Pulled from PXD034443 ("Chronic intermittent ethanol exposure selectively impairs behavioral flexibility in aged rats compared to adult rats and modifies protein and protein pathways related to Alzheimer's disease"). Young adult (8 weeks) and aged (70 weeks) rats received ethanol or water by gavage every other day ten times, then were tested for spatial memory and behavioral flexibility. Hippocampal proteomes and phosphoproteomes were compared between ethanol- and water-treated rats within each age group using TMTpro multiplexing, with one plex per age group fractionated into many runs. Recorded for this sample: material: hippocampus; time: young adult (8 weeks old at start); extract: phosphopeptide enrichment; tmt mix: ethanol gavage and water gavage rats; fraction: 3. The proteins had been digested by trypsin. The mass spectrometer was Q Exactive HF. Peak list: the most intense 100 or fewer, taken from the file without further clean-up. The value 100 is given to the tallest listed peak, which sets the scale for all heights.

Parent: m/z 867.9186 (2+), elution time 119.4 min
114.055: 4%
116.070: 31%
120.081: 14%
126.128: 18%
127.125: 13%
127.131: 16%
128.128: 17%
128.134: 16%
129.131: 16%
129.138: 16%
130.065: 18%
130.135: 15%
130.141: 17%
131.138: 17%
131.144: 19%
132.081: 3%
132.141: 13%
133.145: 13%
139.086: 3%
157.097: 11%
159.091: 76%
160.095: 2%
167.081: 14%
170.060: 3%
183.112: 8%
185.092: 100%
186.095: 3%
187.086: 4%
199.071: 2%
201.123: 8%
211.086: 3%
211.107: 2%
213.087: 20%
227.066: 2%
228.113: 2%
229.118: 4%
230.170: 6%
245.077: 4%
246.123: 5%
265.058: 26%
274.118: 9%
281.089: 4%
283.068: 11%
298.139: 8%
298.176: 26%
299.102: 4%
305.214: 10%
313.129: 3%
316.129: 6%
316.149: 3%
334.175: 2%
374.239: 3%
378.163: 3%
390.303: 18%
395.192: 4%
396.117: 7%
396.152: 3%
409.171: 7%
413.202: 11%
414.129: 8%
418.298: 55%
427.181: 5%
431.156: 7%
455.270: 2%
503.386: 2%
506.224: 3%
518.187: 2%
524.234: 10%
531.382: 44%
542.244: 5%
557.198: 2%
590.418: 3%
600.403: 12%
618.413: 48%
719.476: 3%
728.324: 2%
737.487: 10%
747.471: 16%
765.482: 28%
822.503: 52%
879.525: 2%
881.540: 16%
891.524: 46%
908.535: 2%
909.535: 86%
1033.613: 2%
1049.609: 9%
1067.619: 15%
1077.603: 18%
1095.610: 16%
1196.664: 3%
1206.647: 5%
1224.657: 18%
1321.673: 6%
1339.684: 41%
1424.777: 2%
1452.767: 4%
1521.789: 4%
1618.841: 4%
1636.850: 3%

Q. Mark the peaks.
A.
mz,ion
116.070,y1 +P
283.068,y2 +S[+79.9663]
396.152,y3 +L
418.298,b1 +[+304.2071]-I
531.382,b2 +L
618.413,b3 +S
765.482,b4 +F
822.503,b5 +G
909.535,b6 +S
1095.610,b7 +W
1224.657,b8 +E
1339.684,b9 +D
1452.767,b10 +L
185.092,y2-H3PO4
265.058,y2-H2O
298.176,y3-H3PO4
413.202,y4-H3PO4
542.244,y5-H3PO4
728.324,y6-H3PO4
600.403,b3-H2O
747.471,b4-H2O
891.524,b6-H2O
1077.603,b7-H2O
1206.647,b8-H2O
1321.673,b9-H2O
1521.789,b11-H3PO4
390.303,a1
503.386,a2
590.418,a3
737.487,a4
881.540,a6
1067.619,a7
1196.664,a8
1424.777,a10
183.112,LS-H2O internal
201.123,LS internal
227.066,ED-H2O internal
229.118,DL internal
245.077,ED internal
246.123,SW-CO internal
274.118,SW internal
281.089,LS[+79.9663] internal
316.129,WE internal
396.117,DLS[+79.9663] internal
431.156,WED internal
518.187,SWED internal
120.081,Imm-F
159.091,Imm-W
305.214,whole tag
126.128,tag reporter
127.125,tag reporter
127.131,tag reporter
128.128,tag reporter
128.134,tag reporter
129.131,tag reporter
129.138,tag reporter
130.135,tag reporter
130.141,tag reporter
131.138,tag reporter
131.144,tag reporter
132.141,tag reporter
133.145,tag reporter
160.095,Imm-W M+1
186.095,y2-H3PO4 M+1

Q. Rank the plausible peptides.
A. [+304.2071]-ILSFGSWEDLS[+79.9663]P, 0.99

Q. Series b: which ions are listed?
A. b1, b2, b3, b4, b5, b6, b7, b8, b9 and b10.

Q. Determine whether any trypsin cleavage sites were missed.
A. Zero.

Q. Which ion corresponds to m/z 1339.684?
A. Ion: b9. m/z: 1339.684. Corresponds to the first 9 residues (ILSFGSWED), charge 1+.